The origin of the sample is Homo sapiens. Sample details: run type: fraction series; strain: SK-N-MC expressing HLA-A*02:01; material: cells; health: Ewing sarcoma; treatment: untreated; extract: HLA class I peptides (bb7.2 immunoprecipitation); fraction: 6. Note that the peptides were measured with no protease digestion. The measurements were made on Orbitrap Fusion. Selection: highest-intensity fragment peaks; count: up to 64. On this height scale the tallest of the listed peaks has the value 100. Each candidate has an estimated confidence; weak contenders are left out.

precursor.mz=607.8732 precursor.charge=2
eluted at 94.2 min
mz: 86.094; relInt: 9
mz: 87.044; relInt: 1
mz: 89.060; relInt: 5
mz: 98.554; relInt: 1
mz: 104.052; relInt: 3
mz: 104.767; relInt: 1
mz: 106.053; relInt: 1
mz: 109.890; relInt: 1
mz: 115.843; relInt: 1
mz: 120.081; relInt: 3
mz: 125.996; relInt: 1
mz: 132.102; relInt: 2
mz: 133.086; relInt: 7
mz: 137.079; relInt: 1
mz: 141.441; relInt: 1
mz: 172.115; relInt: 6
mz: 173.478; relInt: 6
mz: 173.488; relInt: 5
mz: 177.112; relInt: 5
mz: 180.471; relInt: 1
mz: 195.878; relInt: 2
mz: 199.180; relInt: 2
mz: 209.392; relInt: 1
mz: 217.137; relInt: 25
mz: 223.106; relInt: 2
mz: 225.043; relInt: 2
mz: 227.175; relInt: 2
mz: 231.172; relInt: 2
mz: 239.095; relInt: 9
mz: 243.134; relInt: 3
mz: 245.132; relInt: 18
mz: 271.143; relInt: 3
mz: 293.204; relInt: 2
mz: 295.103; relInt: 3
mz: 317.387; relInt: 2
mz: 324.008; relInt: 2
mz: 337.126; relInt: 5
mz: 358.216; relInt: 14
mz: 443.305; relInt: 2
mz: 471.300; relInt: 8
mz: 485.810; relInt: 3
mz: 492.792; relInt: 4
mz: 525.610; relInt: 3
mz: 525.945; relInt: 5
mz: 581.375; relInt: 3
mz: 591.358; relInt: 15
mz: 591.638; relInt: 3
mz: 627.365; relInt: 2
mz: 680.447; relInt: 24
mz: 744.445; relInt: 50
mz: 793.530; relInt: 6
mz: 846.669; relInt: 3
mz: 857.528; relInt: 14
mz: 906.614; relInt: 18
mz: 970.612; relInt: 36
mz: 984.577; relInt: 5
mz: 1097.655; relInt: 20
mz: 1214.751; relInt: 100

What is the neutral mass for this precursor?
1213.732 Da; that is (m/z − 1.00728) times 2.

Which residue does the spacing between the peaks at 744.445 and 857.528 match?
For a gap of 113.083, the match is leucine or isoleucine (L/I), with residue mass 113.084.

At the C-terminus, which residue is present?
It is valine (V).

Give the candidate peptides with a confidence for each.
MILIPRM(ox)LLV (prob. 0.99)

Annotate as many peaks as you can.
| m/z | ion |
|---|---|
| 86.094 | L/I immonium |
| 104.052 | M immonium |
| 199.180 | internal IL-28 |
| 217.137 | a2 |
| 227.175 | internal IL |
| 231.172 | y2 |
| 245.132 | b2 |
| 358.216 | b3 |
| 443.305 | a4 |
| 471.300 | b4 |
| 485.810 | y8^2 |
| 492.792 | b8^2 |
| 627.365 | internal PRM(ox)LL |
| 680.447 | y6-64 |
| 744.445 | y6 |
| 793.530 | y7-64 |
| 857.528 | y7 |
| 906.614 | y8-64 |
| 970.612 | y8 |
| 984.577 | b8 |
| 1097.655 | b9 |